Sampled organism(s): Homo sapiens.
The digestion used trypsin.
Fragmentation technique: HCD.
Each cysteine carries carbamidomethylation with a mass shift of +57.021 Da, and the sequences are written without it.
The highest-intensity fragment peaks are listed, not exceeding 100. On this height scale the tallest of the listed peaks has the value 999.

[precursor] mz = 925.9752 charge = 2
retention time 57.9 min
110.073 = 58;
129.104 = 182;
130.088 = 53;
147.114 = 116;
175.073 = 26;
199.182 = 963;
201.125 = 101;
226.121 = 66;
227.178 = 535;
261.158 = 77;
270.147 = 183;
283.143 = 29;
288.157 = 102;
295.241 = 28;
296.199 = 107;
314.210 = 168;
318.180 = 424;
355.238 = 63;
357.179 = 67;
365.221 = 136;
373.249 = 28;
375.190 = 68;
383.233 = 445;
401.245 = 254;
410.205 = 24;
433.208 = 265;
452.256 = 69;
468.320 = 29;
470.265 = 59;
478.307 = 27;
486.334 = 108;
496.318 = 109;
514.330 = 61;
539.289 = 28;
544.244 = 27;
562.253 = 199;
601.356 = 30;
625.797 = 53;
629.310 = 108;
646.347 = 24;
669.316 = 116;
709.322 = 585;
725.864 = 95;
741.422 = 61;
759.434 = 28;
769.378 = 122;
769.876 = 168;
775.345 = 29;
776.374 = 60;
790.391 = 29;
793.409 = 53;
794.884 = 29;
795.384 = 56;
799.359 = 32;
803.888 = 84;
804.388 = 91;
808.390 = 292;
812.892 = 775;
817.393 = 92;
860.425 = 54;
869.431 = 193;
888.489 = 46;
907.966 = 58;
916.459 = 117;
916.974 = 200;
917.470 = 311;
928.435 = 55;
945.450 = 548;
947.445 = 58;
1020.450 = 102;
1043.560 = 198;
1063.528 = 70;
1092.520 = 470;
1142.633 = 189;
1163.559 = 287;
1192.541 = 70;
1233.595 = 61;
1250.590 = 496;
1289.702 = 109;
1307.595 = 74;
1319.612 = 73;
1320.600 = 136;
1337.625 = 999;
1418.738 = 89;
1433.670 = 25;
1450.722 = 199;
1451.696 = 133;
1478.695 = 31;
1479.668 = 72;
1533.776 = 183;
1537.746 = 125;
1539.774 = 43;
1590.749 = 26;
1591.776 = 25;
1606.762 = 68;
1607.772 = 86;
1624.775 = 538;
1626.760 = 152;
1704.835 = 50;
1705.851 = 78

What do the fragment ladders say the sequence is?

For precursor m/z 925.9752 and charge 2+: neutral mass 1849.936 Da.

Reading from the C-terminal end, the y series starts at water plus a proton (19.018):
y1 147.114: +128.096 = K
y2 261.158: +114.044 = N
y3 318.180: +57.022 = G
y4 433.208: +115.028 = D
y5 562.253: +129.045 = E
y6 709.322: +147.069 = F
y7 808.390: +99.068 = V
y8 945.450: +137.060 = H
y9 1092.520: +147.070 = F
y10 1163.559: +71.039 = A
y11 1250.590: +87.031 = S
y12 1337.625: +87.035 = S
y13 1450.722: +113.097 = L/I
y14 1537.746: +87.024 = S
y15 1624.775: +87.029 = S
Subtracting the last y ion from MH+: 226.17 = a gap consistent with L/I + L/I

b ladder (N-terminus first), start = proton (1.007):
b2 227.178: +226.171 = a gap consistent with L/I + L/I
b3 314.210: +87.032 = S
b4 401.245: +87.035 = S
b5 514.330: +113.085 = L/I
b6 601.356: +87.026 = S
b8 759.434: +158.078 = possibly A + S, or G + T
b10 1043.560: +284.126 = possibly F + H
b11 1142.633: +99.073 = V
b12 1289.702: +147.069 = F
b13 1418.738: +129.036 = E
b14 1533.776: +115.038 = D
b16 1704.835: +171.059 = possibly G + N
From the final b ion to the whole peptide (MH+ minus water): 128.10 = K

Putting the steps together: [gap 226.171]SSLSSAFHVFEDGNK. This is not a full sequence. I and L are not distinguished.

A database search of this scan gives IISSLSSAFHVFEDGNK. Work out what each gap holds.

II weighs 226.168, for the gap of 226.171.
Whole peptide: calculated 1849.921 Da, measured 1849.936.

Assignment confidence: firm, 99%
Peak labels: imm. H at 110.073 | y1-H2O+ at 129.104 | y1-NH3+ at 130.088 | y1+ at 147.114 | internal-SS at 175.073 | a2+ at 199.182 | internal-IS at 201.125 | b2+ at 227.178 | y2+ at 261.158 | internal-ISS-H2O at 270.147 | internal-ISS at 288.157 | b3-H2O+ at 296.199 | b3+ at 314.210 | y3+ at 318.180 | a4+ at 373.249 | internal-SSLS at 375.190 | b4-H2O+ at 383.233 | b4+ at 401.245 | y4+ at 433.208 | a5+ at 486.334 | b5-H2O+ at 496.318 | b5+ at 514.330 | y5-H2O+ at 544.244 | y5+ at 562.253 | b6+ at 601.356 | y11++ at 625.797 | y12++ at 669.316 | y6+ at 709.322 | y13++ at 725.864 | b8-H2O+ at 741.422 | b8+ at 759.434 | y14++ at 769.378 | y14++ 13C at 769.876 | y15-H2O++ at 803.888 | y15-H2O++ 13C at 804.388 | y7+ at 808.390 | y15++ at 812.892 | y16-H2O++ at 860.425 | y16++ at 869.431 | b9-H2O+ at 888.489 | prec-H2O++ at 916.974 | prec-NH3++ at 917.470 | y8+ at 945.450 | b10+ at 1043.560 | y9+ at 1092.520 | b11+ at 1142.633 | y10+ at 1163.559 | y11+ at 1250.590 | b12+ at 1289.702 | y12-H2O+ at 1319.612 | y12-NH3+ at 1320.600 | y12+ at 1337.625 | b13+ at 1418.738 | y13-NH3+ at 1433.670 | y13+ at 1450.722 | b14+ at 1533.776 | y14+ at 1537.746 | y15-H2O+ at 1606.762 | y15-H2O+ 13C at 1607.772 | y15+ at 1624.775 | b16+ at 1704.835 | b16+ 13C at 1705.851